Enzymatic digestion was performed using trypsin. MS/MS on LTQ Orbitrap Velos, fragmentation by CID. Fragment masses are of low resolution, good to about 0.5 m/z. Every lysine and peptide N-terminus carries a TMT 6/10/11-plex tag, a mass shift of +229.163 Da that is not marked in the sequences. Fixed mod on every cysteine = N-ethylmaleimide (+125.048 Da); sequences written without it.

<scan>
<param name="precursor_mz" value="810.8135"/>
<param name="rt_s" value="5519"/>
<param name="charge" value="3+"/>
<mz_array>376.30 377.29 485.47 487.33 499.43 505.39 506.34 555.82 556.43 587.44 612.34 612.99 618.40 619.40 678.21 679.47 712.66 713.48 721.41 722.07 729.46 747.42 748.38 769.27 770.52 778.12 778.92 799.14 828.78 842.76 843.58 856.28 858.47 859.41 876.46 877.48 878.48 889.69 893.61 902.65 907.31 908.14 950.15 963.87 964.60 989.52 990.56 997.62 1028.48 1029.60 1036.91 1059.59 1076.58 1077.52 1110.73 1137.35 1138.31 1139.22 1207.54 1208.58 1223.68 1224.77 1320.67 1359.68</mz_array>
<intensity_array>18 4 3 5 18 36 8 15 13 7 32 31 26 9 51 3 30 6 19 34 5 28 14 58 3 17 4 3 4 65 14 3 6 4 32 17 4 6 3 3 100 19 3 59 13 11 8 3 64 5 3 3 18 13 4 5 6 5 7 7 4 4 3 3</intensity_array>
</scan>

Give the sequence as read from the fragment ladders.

The 3+ precursor ion, m/z 810.8135, has neutral mass 2429.419 Da.

y ladder as read from the C-terminus, with water plus a proton (19.018) as the base:
y1 376.30: +357.28 = K(+229.16)
y2 505.39: +129.09 = E
y3 618.40: +113.01 = L/I
y4 747.42: +129.02 = E
y5 876.46: +129.04 = E
y6 989.52: +113.06 = L/I
y7 1076.58: +87.06 = S
y8 1207.54: +130.96 = M
y9 1320.67: +113.13 = L/I
From the end of the y ladder to the whole peptide (MH+): 1109.76 = an unresolved gap

The b series goes from the N-terminus, and its starting value is a proton (1.007):
b1 587.44: +586.43 = K(+229.16) with the terminal +229.16
b 997.62: +410.18 = an unresolved gap
b 1110.73: +113.11 = L/I
b 1223.68: +112.95 = L/I

Partial sequence: K{410.18}LLMSLEELEK. I and L are not distinguished.

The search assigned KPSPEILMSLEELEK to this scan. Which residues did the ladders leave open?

410.18 Da is PSPE, whose residues add up to 410.180.
Whole peptide: calculated 2429.406 Da, measured 2429.419.

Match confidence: secure
Annotated peaks: 376.30: y1, 377.29: y1 isotope, 487.33: y2-H2O, 499.43: b5++, 505.39: y2, 506.34: y2 isotope, 555.82: b6++, 587.44: b1, 612.34: b7++, 618.40: y3, 619.40: y3 isotope, 678.21: b8++, 721.41: b9++, 729.46: y4-H2O, 747.42: y4, 748.38: y4 isotope, 778.12: b10++, 842.76: b11++, 858.47: y5-H2O, 876.46: y5, 877.48: y5 isotope, 907.31: b12++, 963.87: b13++, 989.52: y6, 990.56: y6 isotope, 997.62: b5, 1028.48: b14++, 1059.59: y7-NH3, 1076.58: y7, 1077.52: y7 isotope, 1110.73: b6, 1207.54: y8, 1208.58: y8 isotope, 1223.68: b7, 1320.67: y9